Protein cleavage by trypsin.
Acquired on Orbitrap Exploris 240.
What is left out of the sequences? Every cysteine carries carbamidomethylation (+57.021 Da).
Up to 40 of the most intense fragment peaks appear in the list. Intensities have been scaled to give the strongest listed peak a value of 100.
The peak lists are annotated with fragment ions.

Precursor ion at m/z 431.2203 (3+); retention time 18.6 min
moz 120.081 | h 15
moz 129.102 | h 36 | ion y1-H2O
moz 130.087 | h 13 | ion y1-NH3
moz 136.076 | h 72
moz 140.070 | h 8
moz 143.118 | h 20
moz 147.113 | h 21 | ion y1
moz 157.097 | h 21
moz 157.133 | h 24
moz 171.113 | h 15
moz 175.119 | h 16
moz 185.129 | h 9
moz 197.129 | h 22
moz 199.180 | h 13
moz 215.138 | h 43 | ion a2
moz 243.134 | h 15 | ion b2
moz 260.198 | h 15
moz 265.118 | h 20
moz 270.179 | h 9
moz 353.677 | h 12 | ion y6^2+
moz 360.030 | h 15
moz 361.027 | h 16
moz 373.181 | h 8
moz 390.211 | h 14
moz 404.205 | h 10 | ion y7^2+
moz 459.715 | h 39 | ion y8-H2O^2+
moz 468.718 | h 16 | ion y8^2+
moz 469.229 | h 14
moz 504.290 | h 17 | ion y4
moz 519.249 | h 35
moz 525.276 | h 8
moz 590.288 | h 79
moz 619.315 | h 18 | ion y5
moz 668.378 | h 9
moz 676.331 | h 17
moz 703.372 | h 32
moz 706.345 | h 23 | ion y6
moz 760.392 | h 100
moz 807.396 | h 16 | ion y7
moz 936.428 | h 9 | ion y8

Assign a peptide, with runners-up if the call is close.
ELIETSDSNRK
Assignment confidence: 0.99